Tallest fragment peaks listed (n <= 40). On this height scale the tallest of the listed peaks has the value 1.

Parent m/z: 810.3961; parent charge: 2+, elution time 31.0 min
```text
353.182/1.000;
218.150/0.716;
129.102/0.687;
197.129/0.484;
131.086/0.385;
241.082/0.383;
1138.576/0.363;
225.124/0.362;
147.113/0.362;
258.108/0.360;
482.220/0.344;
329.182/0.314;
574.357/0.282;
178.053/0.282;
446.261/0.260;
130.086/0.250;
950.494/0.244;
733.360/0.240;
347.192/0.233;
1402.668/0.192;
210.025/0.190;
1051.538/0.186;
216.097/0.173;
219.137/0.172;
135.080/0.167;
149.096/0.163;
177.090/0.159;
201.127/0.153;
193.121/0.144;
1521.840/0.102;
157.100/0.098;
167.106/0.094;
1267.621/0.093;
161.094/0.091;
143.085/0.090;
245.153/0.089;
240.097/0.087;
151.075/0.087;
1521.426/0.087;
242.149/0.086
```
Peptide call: (pyro)-QLQESTNFDKVEAK [near certain]
Modifications: cyclisation to pyroglutamate on the N-terminus
Molecular formula: C70H110N18O26
Calculated mass: 1618.7839 Da
Precursor mass error: -3.8 ppm
Bond coverage: 10 of 13
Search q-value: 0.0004
From protein: Recoverin family protein DDB_G0274781 (DDB_G0274781, Q86A72)
Ions assigned:
mz,ion
129.102,y1-H2O
130.086,y1-NH3
147.113,y1
197.129,a2
201.127,y2-NH3
216.097,internal-TN
218.150,y2
225.124,b2
240.097,internal-QE-H2O
242.149,internal-LQ
258.108,internal-QE
329.182,y3-H2O
347.192,y3
353.182,b3
446.261,y4
482.220,b4
574.357,y5
950.494,y8
1051.538,y9
1138.576,y10
1267.621,y11
1402.668,b12

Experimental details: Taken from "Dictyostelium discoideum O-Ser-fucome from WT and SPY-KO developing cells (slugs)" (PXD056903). Biological source: Dictyostelium discoideum. O-fucosylated proteins of Dictyostelium discoideum slugs were captured by immunoprecipitation with anti-O-Ser-fucose antibodies. Wild-type AX3 was compared with a spy knockout lacking the O-fucosyltransferase, using three biological replicates with three technical replicates each. The sample: strain: AX3; genotype: wild type; treatment: immunoprecipitation with anti-O-Ser-fucose antibody; extract: anti-FOS immunoprecipitate. Enzyme: trypsin. Recorded with HCD fragmentation (instrument: Q Exactive Plus).